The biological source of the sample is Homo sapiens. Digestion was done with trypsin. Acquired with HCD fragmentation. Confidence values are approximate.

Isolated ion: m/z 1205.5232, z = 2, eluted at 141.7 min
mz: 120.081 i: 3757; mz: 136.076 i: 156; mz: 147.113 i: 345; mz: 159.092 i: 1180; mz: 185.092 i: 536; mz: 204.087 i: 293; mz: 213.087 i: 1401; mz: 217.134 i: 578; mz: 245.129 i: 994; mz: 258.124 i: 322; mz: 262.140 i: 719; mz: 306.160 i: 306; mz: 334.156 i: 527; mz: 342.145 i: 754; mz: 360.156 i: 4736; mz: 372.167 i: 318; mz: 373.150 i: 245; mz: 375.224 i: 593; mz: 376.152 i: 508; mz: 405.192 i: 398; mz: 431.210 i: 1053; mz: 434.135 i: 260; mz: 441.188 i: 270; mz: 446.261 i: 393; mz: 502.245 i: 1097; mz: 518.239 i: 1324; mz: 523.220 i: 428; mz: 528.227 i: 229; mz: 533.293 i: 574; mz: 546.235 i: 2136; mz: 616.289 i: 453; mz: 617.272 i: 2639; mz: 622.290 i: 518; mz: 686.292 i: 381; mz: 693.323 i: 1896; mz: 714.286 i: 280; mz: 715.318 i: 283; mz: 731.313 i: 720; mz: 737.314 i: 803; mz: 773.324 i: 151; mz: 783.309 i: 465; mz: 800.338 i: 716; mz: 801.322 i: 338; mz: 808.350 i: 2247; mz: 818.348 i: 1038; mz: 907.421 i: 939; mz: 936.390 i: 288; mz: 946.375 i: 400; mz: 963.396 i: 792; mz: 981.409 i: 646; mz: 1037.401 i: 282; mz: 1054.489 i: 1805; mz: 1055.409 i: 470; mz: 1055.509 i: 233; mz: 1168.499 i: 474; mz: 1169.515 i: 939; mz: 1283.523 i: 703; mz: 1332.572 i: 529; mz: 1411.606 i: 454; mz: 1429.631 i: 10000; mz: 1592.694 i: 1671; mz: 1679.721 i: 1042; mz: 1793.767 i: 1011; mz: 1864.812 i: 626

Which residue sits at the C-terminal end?
K, lysine.

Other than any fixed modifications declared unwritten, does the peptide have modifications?
Affirmative: carbamidomethylation on C15.

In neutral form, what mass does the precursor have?
Neutral mass = 2 × (m/z − 1.00728) = 2409.032 Da.

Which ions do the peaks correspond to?
120.08 → immonium F
136.08 → immonium Y
147.11 → y1
159.09 → immonium W
185.09 → a2
213.09 → b2
217.13 → internal PF-CO
245.13 → internal PF
258.12 → internal WA
262.14 → y2
306.16 → internal FW-CO
334.16 → internal FW
342.15 → b3-H2O
360.16 → b3
372.17 → internal WAN
375.22 → y3
376.15 → internal PYD
405.19 → internal FWA
431.21 → internal PFW
434.14 → internal DC(+57.02)SA
446.26 → y4
502.25 → internal PFWA
518.24 → a4
523.22 → internal PYDF
528.23 → b4-H2O
533.29 → y5
546.24 → b4
616.29 → internal PFWAN
617.27 → b5
622.29 → internal PYDFV
693.32 → y6
714.29 → b6-NH3
715.32 → y12++
731.31 → b6
737.31 → internal PYDFVD
800.34 → b7-H2O
801.32 → b7-NH3
808.35 → y7
818.35 → b7
907.42 → y8
963.40 → b8-H2O
981.41 → b8
1054.49 → y9
1169.52 → y10
1332.57 → y11
1429.63 → y12
1592.69 → y13
1679.72 → y14
1793.77 → y15
1864.81 → y16

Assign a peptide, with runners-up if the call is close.
1) DPFWANSYPYDFVDC(+57.02)SAIDK, 99%

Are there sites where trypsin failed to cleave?
No.

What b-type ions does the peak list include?
b2, b3, b4, b5, b6, b7 and b8.

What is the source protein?
Lactoperoxidase (LPO, P22079), residues 682 to 701.